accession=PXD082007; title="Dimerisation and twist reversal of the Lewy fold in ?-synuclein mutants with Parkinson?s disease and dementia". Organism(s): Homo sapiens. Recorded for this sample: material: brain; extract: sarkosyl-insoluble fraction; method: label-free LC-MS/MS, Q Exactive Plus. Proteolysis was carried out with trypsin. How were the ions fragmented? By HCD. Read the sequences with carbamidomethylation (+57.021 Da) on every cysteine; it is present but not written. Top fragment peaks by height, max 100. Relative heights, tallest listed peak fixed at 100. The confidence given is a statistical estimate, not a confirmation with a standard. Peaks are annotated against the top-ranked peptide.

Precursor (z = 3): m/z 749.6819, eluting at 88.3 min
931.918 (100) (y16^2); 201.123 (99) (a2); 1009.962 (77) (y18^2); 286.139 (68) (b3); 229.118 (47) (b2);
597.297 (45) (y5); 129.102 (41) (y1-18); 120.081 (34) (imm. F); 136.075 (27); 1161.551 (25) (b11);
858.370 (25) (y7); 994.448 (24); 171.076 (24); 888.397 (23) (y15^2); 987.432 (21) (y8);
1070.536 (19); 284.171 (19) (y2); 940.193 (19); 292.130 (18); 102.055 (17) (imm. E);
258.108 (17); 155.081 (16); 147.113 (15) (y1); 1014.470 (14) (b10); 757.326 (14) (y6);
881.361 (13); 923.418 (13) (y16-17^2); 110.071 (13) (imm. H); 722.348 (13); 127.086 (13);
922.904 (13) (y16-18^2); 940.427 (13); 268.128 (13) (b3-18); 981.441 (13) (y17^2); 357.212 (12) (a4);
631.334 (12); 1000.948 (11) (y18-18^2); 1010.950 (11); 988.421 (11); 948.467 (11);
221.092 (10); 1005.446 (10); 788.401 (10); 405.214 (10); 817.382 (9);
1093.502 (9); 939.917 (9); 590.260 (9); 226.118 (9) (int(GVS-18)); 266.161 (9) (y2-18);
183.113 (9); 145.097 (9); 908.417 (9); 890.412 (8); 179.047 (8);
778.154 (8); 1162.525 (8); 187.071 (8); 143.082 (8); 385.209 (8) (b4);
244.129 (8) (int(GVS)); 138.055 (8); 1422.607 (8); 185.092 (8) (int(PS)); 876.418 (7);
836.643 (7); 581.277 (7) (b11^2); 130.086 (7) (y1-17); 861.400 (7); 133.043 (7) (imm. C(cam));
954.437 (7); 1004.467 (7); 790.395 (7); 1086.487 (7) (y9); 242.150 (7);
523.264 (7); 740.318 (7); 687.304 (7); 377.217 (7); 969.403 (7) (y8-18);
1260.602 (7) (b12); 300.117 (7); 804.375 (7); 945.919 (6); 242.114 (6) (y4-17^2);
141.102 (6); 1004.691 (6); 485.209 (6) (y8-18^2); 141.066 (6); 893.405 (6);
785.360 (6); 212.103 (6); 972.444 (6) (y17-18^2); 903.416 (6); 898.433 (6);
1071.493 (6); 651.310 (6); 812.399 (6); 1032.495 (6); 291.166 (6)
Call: DLGVSGAREEFVETCPSEHK
Estimated probability: 99%
Could also be: nothing close
Mods: only the fixed ones
Theoretical neutral mass: 2246.0274 Da
Precursor error: -1.6 ppm
Share of listed intensity explained: 59%
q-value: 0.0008
From protein: Microtubule-associated protein 2 (MAP2, P11137)
Residues: 1259-1278
Protein's organism: Homo sapiens
Peptide ends: one end was not made by the enzyme
Order taken from the database: D1-L2, G6-E10, P16-E18